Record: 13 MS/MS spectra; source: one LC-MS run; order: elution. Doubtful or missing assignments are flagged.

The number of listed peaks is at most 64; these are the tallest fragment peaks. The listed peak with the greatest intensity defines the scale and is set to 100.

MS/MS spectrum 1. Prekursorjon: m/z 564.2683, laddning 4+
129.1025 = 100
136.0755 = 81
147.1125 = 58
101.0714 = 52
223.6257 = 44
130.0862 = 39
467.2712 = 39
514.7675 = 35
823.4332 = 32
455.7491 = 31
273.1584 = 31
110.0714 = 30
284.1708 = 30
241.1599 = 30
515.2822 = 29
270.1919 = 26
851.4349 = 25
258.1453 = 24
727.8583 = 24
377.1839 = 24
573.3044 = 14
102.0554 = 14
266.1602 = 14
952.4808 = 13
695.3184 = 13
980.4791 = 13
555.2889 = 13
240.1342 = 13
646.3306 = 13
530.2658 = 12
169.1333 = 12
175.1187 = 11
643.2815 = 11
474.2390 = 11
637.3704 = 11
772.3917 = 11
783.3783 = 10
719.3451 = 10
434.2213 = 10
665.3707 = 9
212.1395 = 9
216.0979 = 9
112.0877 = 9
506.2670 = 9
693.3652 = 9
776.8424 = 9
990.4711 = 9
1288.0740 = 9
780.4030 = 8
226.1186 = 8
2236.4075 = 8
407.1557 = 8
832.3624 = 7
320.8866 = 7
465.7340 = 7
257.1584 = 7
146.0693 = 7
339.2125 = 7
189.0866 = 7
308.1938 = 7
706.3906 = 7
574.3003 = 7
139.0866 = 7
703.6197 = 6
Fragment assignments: 129.1025 is y1-H2O, 136.0755 is Imm-Y, 147.1125 is y1, 101.0714 is Imm-Q, 130.0862 is y1-NH3, 110.0714 is Imm-H, 284.1708 is y2, 727.8583 is y12-H3PO4²⁺, 377.1839 is b3, 573.3044 is b5, 266.1602 is y2-H2O, 695.3184 is y11²⁺, 555.2889 is b5-H2O, 646.3306 is y11-H3PO4²⁺, 643.2815 is y10-NH3²⁺, 474.2390 is b4, 637.3704 is y5, 212.1395 is b2-CH4SO, 776.8424 is y12²⁺, 832.3624 is y13-NH3²⁺, 706.3906 is y6-H3PO4
Putative IDs:
* M(+15.99)KTPVQYSQQQNS(+79.97)PQKHK as its M+1 isotope 0.95

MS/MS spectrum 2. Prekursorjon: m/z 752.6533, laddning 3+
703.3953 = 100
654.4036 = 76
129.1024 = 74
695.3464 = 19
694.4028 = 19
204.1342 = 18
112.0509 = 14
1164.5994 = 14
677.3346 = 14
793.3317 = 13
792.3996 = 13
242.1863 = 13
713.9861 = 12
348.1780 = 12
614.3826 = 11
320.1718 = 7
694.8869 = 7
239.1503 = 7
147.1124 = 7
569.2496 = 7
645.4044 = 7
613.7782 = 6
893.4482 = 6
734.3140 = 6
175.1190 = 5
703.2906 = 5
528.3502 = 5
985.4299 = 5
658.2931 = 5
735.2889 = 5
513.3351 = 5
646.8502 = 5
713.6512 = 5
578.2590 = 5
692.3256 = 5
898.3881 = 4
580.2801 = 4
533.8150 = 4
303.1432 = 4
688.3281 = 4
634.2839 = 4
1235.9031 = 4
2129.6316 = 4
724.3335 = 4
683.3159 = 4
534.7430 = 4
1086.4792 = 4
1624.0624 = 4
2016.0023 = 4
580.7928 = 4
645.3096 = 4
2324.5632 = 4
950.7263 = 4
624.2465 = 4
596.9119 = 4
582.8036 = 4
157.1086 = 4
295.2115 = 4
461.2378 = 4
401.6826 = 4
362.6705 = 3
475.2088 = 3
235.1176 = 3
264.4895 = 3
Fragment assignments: 129.1024 is y1-H2O, 695.3464 is y7-H3PO4, 793.3317 is y7, 348.1780 is y7-H3PO4²⁺, 320.1718 is b2, 147.1124 is y1, 613.7782 is b12-H2O²⁺, 985.4299 is b9, 658.2931 is b13²⁺, 578.2590 is b11-H2O²⁺, 898.3881 is b8, 303.1432 is b2-NH3, 724.3335 is b6, 534.7430 is b10-H2O²⁺, 1086.4792 is b10, 461.2378 is y5-H3PO4, 362.6705 is b6²⁺
Putative IDs:
* YRPGYSSSSTSAAM(+15.99)PHS(+79.97)SSAK as its M+1 isotope 0.35
* YRPGYSSSSTSAAM(+15.99)PHSS(+79.97)SAK as its M+1 isotope 0.30
* YRPGYSSSSTSAAM(+15.99)PHSSS(+79.97)AK as its M+1 isotope 0.20

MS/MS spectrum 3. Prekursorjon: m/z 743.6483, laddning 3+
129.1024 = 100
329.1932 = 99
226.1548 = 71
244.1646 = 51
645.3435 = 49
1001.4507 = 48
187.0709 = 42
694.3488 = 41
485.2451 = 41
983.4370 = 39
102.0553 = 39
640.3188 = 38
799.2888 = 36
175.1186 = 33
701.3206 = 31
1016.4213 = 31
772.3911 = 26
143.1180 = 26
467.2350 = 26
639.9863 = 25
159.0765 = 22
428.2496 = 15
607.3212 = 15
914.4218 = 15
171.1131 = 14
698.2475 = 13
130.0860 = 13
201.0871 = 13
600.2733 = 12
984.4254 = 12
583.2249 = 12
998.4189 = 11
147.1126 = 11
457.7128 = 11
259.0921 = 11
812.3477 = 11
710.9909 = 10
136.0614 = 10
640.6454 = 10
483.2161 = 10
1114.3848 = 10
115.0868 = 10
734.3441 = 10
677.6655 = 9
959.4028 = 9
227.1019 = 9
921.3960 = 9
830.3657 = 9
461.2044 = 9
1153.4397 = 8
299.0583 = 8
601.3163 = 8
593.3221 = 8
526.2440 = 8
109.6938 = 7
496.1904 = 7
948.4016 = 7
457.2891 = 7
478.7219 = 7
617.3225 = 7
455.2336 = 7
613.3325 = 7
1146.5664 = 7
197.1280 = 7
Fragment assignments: 329.1932 is y3, 1001.4507 is b10, 485.2451 is y5-H3PO4, 983.4370 is b10-H2O, 102.0553 is Imm-E, 799.2888 is y7, 175.1186 is y1, 701.3206 is y7-H3PO4, 1016.4213 is y10-H3PO4, 914.4218 is b9, 698.2475 is y6, 600.2733 is y6-H3PO4, 984.4254 is b10-NH3, 583.2249 is y5, 457.7128 is b9²⁺, 959.4028 is y9-H3PO4, 830.3657 is y8-H3PO4, 496.1904 is y4
Putative IDs:
* KAVAEEDNGSIGEETDSS(+79.97)PGR as its M+1 isotope 0.95

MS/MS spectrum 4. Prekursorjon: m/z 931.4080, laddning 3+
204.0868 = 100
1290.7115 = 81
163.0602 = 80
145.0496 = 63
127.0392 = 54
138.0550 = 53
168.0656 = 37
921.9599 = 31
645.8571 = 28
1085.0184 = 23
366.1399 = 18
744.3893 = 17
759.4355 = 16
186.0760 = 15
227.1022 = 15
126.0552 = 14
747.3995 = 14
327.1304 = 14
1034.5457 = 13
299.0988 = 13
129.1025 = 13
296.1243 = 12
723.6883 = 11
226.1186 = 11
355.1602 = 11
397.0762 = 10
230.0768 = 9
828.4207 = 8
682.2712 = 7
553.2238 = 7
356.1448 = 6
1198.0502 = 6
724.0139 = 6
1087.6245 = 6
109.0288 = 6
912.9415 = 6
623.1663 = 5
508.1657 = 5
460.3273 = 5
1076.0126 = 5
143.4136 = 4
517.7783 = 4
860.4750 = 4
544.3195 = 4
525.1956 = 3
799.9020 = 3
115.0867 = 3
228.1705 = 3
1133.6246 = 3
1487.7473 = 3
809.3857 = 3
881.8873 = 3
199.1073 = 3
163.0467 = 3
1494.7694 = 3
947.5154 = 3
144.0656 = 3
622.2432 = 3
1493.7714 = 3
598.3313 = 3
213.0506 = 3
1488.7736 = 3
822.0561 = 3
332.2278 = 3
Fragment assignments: 921.9599 is y17²⁺, 1085.0184 is y20²⁺, 744.3893 is y14²⁺, 759.4355 is y7, 327.1304 is internal PND, 1034.5457 is y10, 299.0988 is b3-H3PO4, 129.1025 is y1-H2O, 355.1602 is internal EPQ, 397.0762 is b3, 230.0768 is b2, 682.2712 is internal PNDPEE, 553.2238 is internal PEPND, 356.1448 is internal PEE, 1198.0502 is y22²⁺, 912.9415 is y17-H2O²⁺, 623.1663 is b5, 460.3273 is y4, 1076.0126 is y20-H2O²⁺, 517.7783 is y10²⁺, 860.4750 is y8, 525.1956 is b5-H3PO4, 799.9020 is y15-H2O²⁺, 1133.6246 is y11, 1487.7473 is y14, 947.5154 is y9, 622.2432 is b6-H3PO4, 213.0506 is b2-NH3, 332.2278 is y3
Putative IDs:
* DNS(+79.97)PEPNDPEEPQEVSSTPSDKKGK as its M+1 isotope 0.99

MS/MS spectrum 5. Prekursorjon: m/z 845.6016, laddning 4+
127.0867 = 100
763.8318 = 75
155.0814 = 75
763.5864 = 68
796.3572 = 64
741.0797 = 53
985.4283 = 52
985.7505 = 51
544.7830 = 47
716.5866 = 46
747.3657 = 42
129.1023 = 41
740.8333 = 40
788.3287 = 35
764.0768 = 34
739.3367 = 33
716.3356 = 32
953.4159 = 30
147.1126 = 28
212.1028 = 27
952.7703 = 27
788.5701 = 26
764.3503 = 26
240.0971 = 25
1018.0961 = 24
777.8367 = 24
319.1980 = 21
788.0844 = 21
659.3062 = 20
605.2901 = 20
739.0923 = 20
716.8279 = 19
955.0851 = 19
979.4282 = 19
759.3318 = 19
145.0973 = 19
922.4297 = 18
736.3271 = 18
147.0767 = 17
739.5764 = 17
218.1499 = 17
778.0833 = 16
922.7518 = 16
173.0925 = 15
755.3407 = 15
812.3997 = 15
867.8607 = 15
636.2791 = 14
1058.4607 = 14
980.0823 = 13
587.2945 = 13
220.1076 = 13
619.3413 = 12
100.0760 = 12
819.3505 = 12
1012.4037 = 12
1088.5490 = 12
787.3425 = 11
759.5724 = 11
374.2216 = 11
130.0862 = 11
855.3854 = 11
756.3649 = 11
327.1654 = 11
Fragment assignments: 155.0814 is b2-H2O, 544.7830 is y10²⁺, 129.1023 is y1-H2O, 147.1126 is y1, 212.1028 is b3-H2O, 319.1980 is y3, 659.3062 is y12-H3PO4²⁺, 716.8279 is y13-H3PO4²⁺, 145.0973 is a2, 736.3271 is b8-NH3, 218.1499 is y2, 173.0925 is b2, 619.3413 is y6, 1088.5490 is y10, 374.2216 is y7²⁺, 130.0862 is y1-NH3, 327.1654 is b4
Putative IDs:
* ATGPPSQNSNIGTGRGS(+79.97)EGDC(+57.02)S(+79.97)PEDKNSVTAK as its M+1 isotope 0.35
* ATGPPSQNS(+79.97)NIGTGRGSEGDC(+57.02)S(+79.97)PEDKNSVTAK as its M+1 isotope 0.20
* ATGPPSQNSNIGT(+79.97)GRGSEGDC(+57.02)S(+79.97)PEDKNSVTAK as its M+1 isotope 0.15
* ATGPPS(+79.97)QNSNIGTGRGSEGDC(+57.02)S(+79.97)PEDKNSVTAK as its M+1 isotope 0.10

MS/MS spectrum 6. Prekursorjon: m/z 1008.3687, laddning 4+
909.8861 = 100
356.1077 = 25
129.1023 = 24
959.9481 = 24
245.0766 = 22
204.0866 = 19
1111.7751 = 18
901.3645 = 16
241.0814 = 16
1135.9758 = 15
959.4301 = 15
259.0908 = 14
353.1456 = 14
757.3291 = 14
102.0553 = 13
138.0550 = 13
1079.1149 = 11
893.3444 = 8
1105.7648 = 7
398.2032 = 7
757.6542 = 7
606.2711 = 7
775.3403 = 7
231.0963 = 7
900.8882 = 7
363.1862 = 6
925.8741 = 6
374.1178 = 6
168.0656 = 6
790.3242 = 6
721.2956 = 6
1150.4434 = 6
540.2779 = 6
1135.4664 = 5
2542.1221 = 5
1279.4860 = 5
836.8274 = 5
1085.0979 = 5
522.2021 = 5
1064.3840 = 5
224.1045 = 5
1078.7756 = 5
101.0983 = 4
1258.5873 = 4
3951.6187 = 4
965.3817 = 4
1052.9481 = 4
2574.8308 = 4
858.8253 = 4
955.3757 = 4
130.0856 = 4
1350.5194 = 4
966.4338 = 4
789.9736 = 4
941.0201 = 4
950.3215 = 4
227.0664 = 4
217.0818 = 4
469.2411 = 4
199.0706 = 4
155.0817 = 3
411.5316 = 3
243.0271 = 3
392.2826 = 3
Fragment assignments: 909.8861 is y17²⁺, 356.1077 is b3-H2O, 129.1023 is y1-H2O, 245.0766 is internal ED, 901.3645 is y17-NH3²⁺, 241.0814 is b2-H2O, 259.0908 is b2, 102.0553 is a1, 893.3444 is y8, 398.2032 is internal PGDK, 606.2711 is y5, 231.0963 is a2, 363.1862 is y3, 374.1178 is b3, 721.2956 is y6, 1150.4434 is y10, 540.2779 is internal PGDKAA, 1279.4860 is y11, 130.0856 is y1-NH3, 1350.5194 is y12, 227.0664 is internal ED-H2O, 217.0818 is internal SE, 469.2411 is internal PGDKA, 199.0706 is internal SE-H2O, 155.0817 is internal PG
Putative IDs:
* EEDEPEERS(+79.97)GDET(+79.97)PGS(+79.97)EVPGDKAAEEQGDDQDSEK 0.70

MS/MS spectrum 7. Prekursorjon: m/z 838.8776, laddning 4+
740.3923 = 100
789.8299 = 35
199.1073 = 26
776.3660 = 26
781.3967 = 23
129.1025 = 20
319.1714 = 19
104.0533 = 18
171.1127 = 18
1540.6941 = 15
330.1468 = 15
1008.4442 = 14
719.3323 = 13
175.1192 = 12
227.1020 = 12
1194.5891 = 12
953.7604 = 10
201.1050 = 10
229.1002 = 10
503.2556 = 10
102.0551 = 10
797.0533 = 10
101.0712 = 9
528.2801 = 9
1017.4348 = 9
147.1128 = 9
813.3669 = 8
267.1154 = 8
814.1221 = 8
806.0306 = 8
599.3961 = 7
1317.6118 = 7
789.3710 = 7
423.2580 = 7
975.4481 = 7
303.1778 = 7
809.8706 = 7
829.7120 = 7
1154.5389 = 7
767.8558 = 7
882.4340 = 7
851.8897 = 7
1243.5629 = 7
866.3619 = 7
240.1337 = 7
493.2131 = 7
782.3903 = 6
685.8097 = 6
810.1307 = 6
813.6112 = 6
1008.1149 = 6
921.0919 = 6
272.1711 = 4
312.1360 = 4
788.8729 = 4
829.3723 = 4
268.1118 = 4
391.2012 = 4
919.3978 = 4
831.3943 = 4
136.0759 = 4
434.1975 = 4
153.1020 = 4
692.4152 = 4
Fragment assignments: 199.1073 is b2, 776.3660 is y14²⁺, 781.3967 is y7, 319.1714 is y3, 104.0533 is Imm-M, 171.1127 is a2, 330.1468 is b3, 1008.4442 is y18-NH3²⁺, 719.3323 is y13-NH3²⁺, 175.1192 is y1, 1194.5891 is y22-H3PO4²⁺, 953.7604 is y26³⁺, 201.1050 is internal PM-CO, 229.1002 is internal PM, 101.0712 is Imm-Q, 813.3669 is y29⁴⁺, 814.1221 is prec-H3PO4⁴⁺, 1317.6118 is y12, 829.7120 is y22³⁺+i, 1154.5389 is y11, 767.8558 is y14-NH3²⁺, 882.4340 is y8, 851.8897 is b16-H3PO4²⁺, 1243.5629 is y22²⁺, 866.3619 is b8, 493.2131 is b4, 813.6112 is y29⁴⁺+i, 1008.1149 is y27³⁺, 312.1360 is b3-H2O, 829.3723 is y22³⁺, 391.2012 is y7²⁺, 136.0759 is Imm-Y, 434.1975 is y4
Putative IDs:
* TPMYGSQTPLQDGSRT(+79.97)PHYGSQTPLHDGSR as its M+1 isotope 0.50
* TPMYGSQTPLQDGS(+79.97)RTPHYGSQTPLHDGSR as its M+1 isotope 0.35

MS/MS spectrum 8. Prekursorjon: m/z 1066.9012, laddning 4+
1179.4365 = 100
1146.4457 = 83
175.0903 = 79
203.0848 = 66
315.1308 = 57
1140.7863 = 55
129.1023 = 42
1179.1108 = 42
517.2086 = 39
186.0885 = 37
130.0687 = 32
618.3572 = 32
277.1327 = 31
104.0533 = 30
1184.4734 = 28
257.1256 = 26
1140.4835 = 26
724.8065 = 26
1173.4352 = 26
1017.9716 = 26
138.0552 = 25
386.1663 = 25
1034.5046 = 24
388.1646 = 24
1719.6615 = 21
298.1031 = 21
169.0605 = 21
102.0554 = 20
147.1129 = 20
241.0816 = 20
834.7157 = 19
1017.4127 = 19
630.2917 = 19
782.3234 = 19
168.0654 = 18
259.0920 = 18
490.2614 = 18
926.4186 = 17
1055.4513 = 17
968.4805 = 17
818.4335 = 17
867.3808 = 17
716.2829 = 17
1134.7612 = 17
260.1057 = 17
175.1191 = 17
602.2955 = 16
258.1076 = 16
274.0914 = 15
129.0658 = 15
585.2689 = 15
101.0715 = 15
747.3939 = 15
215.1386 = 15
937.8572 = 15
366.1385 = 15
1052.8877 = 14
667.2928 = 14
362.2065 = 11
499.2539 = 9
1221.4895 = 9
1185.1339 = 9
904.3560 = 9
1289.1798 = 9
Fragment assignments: 175.0903 is a2, 203.0848 is b2, 315.1308 is internal GQE, 129.1023 is y1-H2O, 517.2086 is b5, 618.3572 is y5, 104.0533 is Imm-M, 257.1256 is internal AGQ, 724.8065 is y13-H3PO4²⁺, 386.1663 is internal AGQE, 1034.5046 is y9, 388.1646 is b4, 1719.6615 is y29-H3PO4²⁺, 102.0554 is Imm-E, 147.1129 is y1, 630.2917 is b6, 782.3234 is y14-H3PO4²⁺, 490.2614 is y4, 818.4335 is y7, 716.2829 is y12²⁺, 260.1057 is b3, 602.2955 is a6, 101.0715 is Imm-Q, 747.3939 is y6, 667.2928 is y12-H3PO4²⁺, 362.2065 is y3, 904.3560 is y16-H3PO4²⁺
Putative IDs:
* MAGQEIPEEGREVEEFS(+79.97)EDDDEDDS(+79.97)DDSEAEKQSQK as its M+2 isotope 0.85
* MAGQEIPEEGREVEEFS(+79.97)EDDDEDDSDDS(+79.97)EAEKQSQK as its M+2 isotope 0.05

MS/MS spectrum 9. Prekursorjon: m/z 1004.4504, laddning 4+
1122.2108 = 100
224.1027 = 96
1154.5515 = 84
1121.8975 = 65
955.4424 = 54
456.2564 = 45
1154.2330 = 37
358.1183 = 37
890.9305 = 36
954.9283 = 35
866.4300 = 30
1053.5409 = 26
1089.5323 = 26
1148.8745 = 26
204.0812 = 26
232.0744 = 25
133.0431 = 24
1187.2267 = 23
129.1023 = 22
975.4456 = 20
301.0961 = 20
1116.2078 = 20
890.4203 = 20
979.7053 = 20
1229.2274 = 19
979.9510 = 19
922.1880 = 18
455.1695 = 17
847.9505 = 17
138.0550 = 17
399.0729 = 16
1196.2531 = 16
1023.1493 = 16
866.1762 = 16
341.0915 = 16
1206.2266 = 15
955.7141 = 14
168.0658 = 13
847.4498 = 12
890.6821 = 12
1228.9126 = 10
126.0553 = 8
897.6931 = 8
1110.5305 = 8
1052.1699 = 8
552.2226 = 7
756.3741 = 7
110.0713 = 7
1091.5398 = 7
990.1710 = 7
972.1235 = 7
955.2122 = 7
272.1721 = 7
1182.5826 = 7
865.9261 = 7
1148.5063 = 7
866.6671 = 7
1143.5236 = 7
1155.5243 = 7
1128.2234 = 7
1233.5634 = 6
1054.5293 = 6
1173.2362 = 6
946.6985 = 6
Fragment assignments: 1122.2108 is y31³⁺, 1154.5515 is y32³⁺, 456.2564 is y4, 358.1183 is b4-H3PO4, 1053.5409 is y9, 204.0812 is a2, 232.0744 is b2, 133.0431 is a1, 301.0961 is b3-H3PO4, 979.7053 is prec-H3PO4⁴⁺, 979.9510 is prec-H3PO4⁴⁺+i, 455.1695 is b5-H3PO4, 399.0729 is b3, 552.2226 is b6-H3PO4, 756.3741 is y6, 110.0713 is Imm-H, 1182.5826 is y10
Putative IDs:
* C(+57.02)AS(+79.97)GPPPNSPRPGPPPSTSS(+79.97)PHLTAHSEPSLWNPPSR as its M+1 isotope 0.25
* C(+57.02)AS(+79.97)GPPPNS(+79.97)PRPGPPPSTSSPHLTAHSEPSLWNPPSR as its M+1 isotope 0.20
* C(+57.02)AS(+79.97)GPPPNSPRPGPPPSTSSPHLTAHS(+79.97)EPSLWNPPSR as its M+1 isotope 0.20
* C(+57.02)AS(+79.97)GPPPNSPRPGPPPSTSSPHLT(+79.97)AHSEPSLWNPPSR as its M+1 isotope 0.05

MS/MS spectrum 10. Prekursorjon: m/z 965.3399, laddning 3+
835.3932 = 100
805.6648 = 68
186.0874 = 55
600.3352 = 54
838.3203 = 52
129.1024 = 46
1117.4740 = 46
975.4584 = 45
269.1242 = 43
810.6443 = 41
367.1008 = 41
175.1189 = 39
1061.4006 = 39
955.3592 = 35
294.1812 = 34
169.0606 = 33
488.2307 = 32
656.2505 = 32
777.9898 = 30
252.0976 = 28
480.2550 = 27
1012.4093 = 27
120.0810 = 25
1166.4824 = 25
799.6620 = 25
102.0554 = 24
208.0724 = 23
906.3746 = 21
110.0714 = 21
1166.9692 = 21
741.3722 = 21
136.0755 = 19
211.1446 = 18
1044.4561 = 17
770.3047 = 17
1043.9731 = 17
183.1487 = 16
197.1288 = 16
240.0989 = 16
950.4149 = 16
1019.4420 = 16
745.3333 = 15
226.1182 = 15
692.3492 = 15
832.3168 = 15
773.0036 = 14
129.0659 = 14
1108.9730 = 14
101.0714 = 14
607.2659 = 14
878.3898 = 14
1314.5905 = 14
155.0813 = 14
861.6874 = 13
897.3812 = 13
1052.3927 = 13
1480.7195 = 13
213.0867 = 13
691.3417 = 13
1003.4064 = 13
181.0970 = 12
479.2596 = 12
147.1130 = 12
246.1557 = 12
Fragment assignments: 835.3932 is y7, 186.0874 is b2, 269.1242 is b3-H3PO4, 367.1008 is b3, 175.1189 is y1, 955.3592 is y17-H3PO4²⁺, 169.0606 is b2-NH3, 656.2505 is y11²⁺, 480.2550 is y4, 120.0810 is Imm-F, 102.0554 is Imm-E, 110.0714 is Imm-H, 770.3047 is y13²⁺, 950.4149 is y8, 1019.4420 is y9-H3PO4, 101.0714 is Imm-Q, 607.2659 is y11-H3PO4²⁺, 479.2596 is b5-H3PO4, 246.1557 is y2
Putative IDs:
* GQT(+79.97)PLT(+79.97)EGS(+79.97)EDLDGHS(+79.97)DPEESFAR 0.98

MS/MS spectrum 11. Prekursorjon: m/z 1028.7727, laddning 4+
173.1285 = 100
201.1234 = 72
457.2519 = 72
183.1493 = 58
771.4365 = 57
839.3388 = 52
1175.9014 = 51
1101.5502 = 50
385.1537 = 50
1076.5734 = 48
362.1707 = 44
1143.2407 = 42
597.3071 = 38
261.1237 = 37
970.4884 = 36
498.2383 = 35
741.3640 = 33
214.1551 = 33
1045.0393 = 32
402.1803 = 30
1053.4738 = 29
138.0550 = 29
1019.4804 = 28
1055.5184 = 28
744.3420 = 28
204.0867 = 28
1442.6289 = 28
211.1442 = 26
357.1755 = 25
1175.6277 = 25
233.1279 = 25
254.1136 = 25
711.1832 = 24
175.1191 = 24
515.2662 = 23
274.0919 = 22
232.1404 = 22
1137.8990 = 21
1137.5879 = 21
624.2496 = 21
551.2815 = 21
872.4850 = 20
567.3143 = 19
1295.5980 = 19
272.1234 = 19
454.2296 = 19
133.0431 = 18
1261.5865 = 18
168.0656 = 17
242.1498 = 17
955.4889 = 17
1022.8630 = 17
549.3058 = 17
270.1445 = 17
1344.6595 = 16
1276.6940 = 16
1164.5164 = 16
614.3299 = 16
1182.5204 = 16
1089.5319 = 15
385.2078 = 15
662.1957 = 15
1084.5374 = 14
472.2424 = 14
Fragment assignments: 173.1285 is a2, 201.1234 is b2, 771.4365 is y7, 1076.5734 is y10, 362.1707 is internal PYT, 1045.0393 is y20²⁺, 357.1755 is b4-H3PO4, 254.1136 is internal SPS-H2O, 175.1191 is y1, 872.4850 is y8, 567.3143 is b6-H3PO4, 272.1234 is internal SPS, 454.2296 is b5-H3PO4, 1261.5865 is b24-NH3²⁺, 270.1445 is b3-H2O, 1276.6940 is y12
Putative IDs:
* TVSS(+79.97)PIPYTPSPSSSRPISPGLSYASHTVGFTPPTSLTR as its M+2 isotope 0.20
* TVSSPIPYTPS(+79.97)PSSSRPISPGLSYASHTVGFTPPTSLTR as its M+2 isotope 0.20
* TVSSPIPYT(+79.97)PSPSSSRPISPGLSYASHTVGFTPPTSLTR as its M+2 isotope 0.15
* TVS(+79.97)SPIPYTPSPSSSRPISPGLSYASHTVGFTPPTSLTR as its M+2 isotope 0.10

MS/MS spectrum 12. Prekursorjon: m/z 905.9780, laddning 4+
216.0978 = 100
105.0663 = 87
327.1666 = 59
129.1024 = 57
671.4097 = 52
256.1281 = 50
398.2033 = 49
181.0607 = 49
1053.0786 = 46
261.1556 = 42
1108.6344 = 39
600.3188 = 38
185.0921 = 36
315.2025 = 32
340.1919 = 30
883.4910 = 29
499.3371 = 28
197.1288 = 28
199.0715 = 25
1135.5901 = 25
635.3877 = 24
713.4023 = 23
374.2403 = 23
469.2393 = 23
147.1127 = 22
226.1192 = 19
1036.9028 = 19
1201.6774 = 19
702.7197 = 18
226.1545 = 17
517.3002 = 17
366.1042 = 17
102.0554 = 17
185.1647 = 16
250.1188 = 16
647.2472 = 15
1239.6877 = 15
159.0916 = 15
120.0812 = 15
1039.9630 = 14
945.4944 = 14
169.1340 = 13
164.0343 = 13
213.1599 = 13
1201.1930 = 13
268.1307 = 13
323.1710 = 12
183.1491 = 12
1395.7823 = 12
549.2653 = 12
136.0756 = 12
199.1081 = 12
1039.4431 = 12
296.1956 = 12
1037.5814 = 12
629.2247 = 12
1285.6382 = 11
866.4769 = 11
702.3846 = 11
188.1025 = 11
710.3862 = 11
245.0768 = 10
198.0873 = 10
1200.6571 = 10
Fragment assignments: 216.0978 is b2, 327.1666 is internal QPT, 129.1024 is y1-H2O, 671.4097 is y6, 1053.0786 is y19²⁺, 261.1556 is y2, 1108.6344 is y10, 883.4910 is y8, 199.0715 is b2-NH3, 635.3877 is internal PNKPVV, 374.2403 is y3, 147.1127 is y1, 702.7197 is y19³⁺+i, 366.1042 is internal PTS(+79.97), 102.0554 is Imm-E, 1239.6877 is y11, 159.0916 is Imm-W, 1395.7823 is y13, 296.1956 is internal PVV, 702.3846 is y19³⁺, 188.1025 is a2, 710.3862 is internal PLEWAL, 198.0873 is b2-H2O
Putative IDs:
* SQPTS(+79.97)PTTPNKPVVPLEWALGVMPKPDPTVINK as its M+2 isotope 0.55
* SQPTSPTT(+79.97)PNKPVVPLEWALGVMPKPDPTVINK as its M+2 isotope 0.25
* SQPTSPT(+79.97)TPNKPVVPLEWALGVMPKPDPTVINK as its M+2 isotope 0.05

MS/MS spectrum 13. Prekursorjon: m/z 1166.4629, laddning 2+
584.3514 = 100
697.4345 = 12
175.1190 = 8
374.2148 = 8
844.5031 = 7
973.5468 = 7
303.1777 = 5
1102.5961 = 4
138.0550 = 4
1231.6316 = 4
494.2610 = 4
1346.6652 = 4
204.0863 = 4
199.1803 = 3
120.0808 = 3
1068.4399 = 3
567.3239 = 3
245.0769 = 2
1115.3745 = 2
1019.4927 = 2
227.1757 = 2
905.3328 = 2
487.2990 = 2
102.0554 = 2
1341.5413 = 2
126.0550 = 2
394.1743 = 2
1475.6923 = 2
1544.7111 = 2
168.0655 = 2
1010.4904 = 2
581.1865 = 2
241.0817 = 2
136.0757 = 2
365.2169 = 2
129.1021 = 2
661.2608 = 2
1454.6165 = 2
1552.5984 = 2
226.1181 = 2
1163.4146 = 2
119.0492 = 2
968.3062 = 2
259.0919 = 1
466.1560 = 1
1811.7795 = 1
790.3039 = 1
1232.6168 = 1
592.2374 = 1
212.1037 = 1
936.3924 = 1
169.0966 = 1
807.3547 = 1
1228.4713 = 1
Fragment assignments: 584.3514 is y5, 697.4345 is y6, 175.1190 is y1, 374.2148 is y3, 844.5031 is y7, 973.5468 is y8, 303.1777 is y2, 1102.5961 is y9, 1231.6316 is y10, 1346.6652 is y11, 199.1803 is a2, 120.0808 is Imm-F, 567.3239 is y5-NH3, 245.0769 is internal ED, 227.1757 is b2, 487.2990 is y4, 102.0554 is Imm-E, 394.1743 is b3, 1475.6923 is y12, 1544.7111 is y13-H3PO4, 241.0817 is internal EE-H2O, 259.0919 is internal EE, 592.2374 is b5-H3PO4
Putative IDs:
* LLS(+79.97)S(+79.97)ES(+79.97)EDEEEFIPLAQR 0.98

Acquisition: Species of origin: Homo sapiens. Sample conditions: health: multiple myeloma; strain: AMO-1; extract: phosphopeptide enrichment (Fe3+-IMAC). Enzyme used for proteolysis: trypsin. The spectra come from Q Exactive Plus, and fragmentation was by HCD.